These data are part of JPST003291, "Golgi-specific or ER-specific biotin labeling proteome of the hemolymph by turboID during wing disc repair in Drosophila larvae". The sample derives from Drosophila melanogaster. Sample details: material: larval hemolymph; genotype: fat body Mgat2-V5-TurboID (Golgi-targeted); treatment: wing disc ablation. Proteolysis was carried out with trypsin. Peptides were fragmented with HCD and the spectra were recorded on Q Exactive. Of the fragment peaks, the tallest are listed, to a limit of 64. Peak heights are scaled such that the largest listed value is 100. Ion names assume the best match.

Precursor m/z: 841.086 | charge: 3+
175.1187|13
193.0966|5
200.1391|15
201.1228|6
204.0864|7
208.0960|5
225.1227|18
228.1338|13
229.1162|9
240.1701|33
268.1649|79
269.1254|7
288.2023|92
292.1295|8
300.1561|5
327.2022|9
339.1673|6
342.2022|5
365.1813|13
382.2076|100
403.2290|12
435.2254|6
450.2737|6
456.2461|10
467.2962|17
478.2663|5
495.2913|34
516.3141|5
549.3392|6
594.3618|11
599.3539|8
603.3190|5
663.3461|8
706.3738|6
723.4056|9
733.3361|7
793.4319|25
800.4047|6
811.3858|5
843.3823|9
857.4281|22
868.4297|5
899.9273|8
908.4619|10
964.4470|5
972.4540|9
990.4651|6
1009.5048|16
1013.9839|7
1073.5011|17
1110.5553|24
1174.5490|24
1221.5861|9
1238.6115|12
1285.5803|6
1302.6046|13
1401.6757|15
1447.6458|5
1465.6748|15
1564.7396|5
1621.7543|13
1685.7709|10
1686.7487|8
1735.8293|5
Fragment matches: 175.12 is y1; 288.20 is y2; 403.23 is y3; 516.31 is y4; 663.35 is y5; 800.40 is y6; 857.43 is y7; 972.45 is y8; 1073.50 is y9; 1174.55 is y10; 1302.60 is y11; 1465.67 is y12; 733.34 is y12 2+; 1685.77 is y14; 843.38 is y14 2+; 899.93 is y15 2+; 964.45 is y16 2+; 1013.98 is y17 2+; 268.16 is b2; 382.21 is b3; 495.29 is b4; 594.36 is b5; 723.41 is b6; 599.35 is y5-CH4SO; 793.43 is y7-CH4SO; 908.46 is y8-CH4SO; 1009.50 is y9-CH4SO; 1110.56 is y10-CH4SO; 1238.61 is y11-CH4SO; 1285.58 is y11-NH3; 1401.68 is y12-CH4SO; 1447.65 is y12-H2O; 1564.74 is y13-CH4SO; 1621.75 is y14-CH4SO; 811.39 is y14-CH4SO 2+; 365.18 is b3-NH3; 478.27 is b4-NH3; 706.37 is b6-NH3; 240.17 is a2; 467.30 is a4; 200.14 is internal NI-CO; 201.12 is internal VE-CO; 228.13 is internal NI; 229.12 is internal VE; 292.13 is internal YQ; 300.16 is internal ELG; 327.20 is internal NIV; 342.20 is internal IVE; 456.25 is internal NIVE
Peptide: [+26.0157]-IQNIVELGYYQTTDGHM[+15.9949]IDLR (prob. 80%)